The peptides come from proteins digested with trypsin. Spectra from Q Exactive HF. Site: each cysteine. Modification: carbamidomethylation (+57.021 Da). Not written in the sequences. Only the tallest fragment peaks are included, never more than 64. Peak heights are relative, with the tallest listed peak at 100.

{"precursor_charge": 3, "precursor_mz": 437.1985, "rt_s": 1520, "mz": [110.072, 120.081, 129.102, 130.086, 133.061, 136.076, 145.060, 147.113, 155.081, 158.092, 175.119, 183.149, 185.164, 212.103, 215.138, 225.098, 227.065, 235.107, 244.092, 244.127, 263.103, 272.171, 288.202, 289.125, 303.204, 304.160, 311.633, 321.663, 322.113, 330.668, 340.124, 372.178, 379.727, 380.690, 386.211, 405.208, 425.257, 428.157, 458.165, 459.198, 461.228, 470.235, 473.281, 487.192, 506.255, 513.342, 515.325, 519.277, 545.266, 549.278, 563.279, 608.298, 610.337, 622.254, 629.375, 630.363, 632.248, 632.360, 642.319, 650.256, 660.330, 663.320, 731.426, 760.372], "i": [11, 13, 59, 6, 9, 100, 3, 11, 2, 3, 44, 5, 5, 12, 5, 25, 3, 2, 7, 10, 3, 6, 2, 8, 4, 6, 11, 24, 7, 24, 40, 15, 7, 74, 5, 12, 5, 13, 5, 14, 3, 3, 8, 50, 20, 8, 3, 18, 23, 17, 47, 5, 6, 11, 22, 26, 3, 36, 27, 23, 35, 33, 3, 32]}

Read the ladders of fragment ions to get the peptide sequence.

Precursor record: m/z 437.1985 | charge 3+ | neutral mass 1308.574 Da.

y ions, from the C-terminus, starting at water plus a proton (19.018):
y1 175.119: +156.101 = R
y2 304.160: +129.041 = E
y3 405.208: +101.048 = T
y4 506.255: +101.047 = T
y5 563.279: +57.024 = G
y6 660.330: +97.051 = P
Gap between the last y ion and the whole peptide (MH+): 649.25 = a stretch that the mass alone does not identify

Series: b; read from: N-terminus; start: a proton (1.007):
b2 225.098: +224.091 = a gap that may be H + S (this step gives no order)
b3 340.124: +115.026 = D
b4 487.192: +147.068 = F
b5 650.256: +163.064 = Y

Sequence with mass gaps: <gap 224.091>DFYPGTTER.

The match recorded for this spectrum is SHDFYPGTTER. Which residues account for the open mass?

224.091 Da is SH, whose residues add up to 224.091.
Total: 1308.573 Da calculated, 1308.574 Da from the precursor.

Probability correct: 99%
Peak labels: 136.076 = immonium Y, 487.192 = b4, 563.279 = y5, 175.119 = y1, 340.124 = b3, 660.330 = y6, 642.319 = y6-H2O, 225.098 = b2, 321.663 = y6-H2O^2+, 330.668 = y6^2+, 650.256 = b5, 545.266 = y5-H2O, 506.255 = y4, 459.198 = a4, 120.081 = immonium F, 405.208 = y3, 110.072 = immonium H, 322.113 = b3-H2O, 304.160 = y2, 263.103 = int(DF), 158.092 = y1-NH3, 632.248 = b5-H2O, 235.107 = int(DF-CO), 155.081 = int(PG)